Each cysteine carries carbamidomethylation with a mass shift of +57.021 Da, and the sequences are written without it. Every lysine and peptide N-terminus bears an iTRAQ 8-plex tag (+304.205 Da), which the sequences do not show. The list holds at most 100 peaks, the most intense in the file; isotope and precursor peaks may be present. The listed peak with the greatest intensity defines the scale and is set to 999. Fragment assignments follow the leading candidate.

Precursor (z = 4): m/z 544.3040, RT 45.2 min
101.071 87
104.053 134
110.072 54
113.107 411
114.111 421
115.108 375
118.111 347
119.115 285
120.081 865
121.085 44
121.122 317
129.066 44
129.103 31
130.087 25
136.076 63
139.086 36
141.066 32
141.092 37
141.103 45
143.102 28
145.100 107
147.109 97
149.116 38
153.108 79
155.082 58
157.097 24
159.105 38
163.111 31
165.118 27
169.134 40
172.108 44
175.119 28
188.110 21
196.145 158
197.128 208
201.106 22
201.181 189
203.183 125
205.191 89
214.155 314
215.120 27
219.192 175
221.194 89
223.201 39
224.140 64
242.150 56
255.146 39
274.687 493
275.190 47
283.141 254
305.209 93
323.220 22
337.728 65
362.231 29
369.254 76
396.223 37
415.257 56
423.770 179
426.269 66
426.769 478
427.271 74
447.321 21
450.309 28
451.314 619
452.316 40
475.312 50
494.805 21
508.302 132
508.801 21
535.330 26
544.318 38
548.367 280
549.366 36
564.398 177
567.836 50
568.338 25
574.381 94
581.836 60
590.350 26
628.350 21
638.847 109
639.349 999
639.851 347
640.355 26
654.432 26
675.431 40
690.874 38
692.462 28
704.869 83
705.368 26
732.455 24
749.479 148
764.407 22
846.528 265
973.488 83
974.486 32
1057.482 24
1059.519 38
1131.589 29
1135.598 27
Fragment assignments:
immonium M: 104.053
reporter: 113.107
reporter: 114.111
reporter: 115.108
reporter: 118.111
reporter: 119.115
reporter: 121.122
immonium Y: 136.076
y2^2: 274.687
y2^2 13C: 275.190
cleaved tag: 305.209
b1^2: 369.254
b2^2: 426.769
b2^2 13C: 427.271
y1: 451.314
y1 13C: 452.316
b3^2: 508.302
b3^2 13C: 508.801
y2: 548.367
y2 13C: 549.366
b4^2: 581.836
b5^2: 639.349
b5^2 13C: 639.851
b5^2 13C2: 640.355
b6^2: 704.869
b6^2 13C: 705.368
Plausible peptides: {"KDYFDMFAPK": "confident"}
Modified residues: only the fixed ones; Chemical formula: C81[13C]21H156N21[15N]3O25S; Calculated mass: 2173.2010 Da; Error: -6.5 ppm; Intensity explained: 52%; Order taken from the database: F7-A8

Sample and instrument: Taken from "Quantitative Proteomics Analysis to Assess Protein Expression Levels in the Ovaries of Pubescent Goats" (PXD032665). The sample was obtained from Capra hircus. The sample: strain: Anhui white goat; material: ovary; itraq mix: prepubertal and pubertal ovaries. Peptides were generated by digestion with trypsin. Instrument = Q Exactive HF.